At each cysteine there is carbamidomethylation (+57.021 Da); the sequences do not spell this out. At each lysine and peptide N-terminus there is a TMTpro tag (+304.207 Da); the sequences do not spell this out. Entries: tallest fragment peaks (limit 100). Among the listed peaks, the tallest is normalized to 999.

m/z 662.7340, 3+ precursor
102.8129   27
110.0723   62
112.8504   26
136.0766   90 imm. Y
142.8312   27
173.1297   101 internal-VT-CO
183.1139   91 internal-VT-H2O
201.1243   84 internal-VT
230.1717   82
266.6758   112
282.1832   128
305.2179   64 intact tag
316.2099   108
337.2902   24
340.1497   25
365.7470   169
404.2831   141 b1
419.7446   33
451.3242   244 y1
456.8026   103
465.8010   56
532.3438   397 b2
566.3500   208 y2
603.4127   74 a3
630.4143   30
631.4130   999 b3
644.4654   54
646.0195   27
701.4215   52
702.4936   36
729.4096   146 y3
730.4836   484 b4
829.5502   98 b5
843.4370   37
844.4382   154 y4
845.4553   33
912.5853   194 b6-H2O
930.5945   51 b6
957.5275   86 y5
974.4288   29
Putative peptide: VQVVVTVLDYDK [99%]
Mods: only the fixed ones
Elemental formula: C79[13C]14H154N16[15N]4O26
Calculated mass: 1985.1694 Da
Precursor mass error: +5.4 ppm
Intensity explained: 74%
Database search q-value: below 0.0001
Precursor neutral mass: 1985.180 Da
Order taken from the database: none

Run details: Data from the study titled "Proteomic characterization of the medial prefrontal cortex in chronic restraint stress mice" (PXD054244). This sample is of Mus musculus origin. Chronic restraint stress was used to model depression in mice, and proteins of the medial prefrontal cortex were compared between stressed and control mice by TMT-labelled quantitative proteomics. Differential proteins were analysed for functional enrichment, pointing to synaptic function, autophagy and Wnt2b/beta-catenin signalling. Proteins were proteolysed with trypsin. These spectra were measured on Orbitrap Fusion Lumos.